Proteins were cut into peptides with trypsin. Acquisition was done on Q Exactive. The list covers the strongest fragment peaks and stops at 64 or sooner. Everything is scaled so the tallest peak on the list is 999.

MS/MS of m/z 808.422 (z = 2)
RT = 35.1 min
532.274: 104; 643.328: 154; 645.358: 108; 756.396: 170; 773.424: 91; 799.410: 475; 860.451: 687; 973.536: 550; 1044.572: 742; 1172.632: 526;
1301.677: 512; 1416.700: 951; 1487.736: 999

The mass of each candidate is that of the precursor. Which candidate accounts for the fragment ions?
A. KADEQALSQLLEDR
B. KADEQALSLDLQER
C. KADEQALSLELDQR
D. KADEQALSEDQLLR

The answer is A.

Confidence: almost certain
Interpreted peaks:
y4: 532.274
y5: 645.358
b7: 756.396
y6: 773.424
precursor-H2O++: 799.410
y7: 860.451
y8: 973.536
y9: 1044.572
y10: 1172.632
y11: 1301.677
y12: 1416.700
y13: 1487.736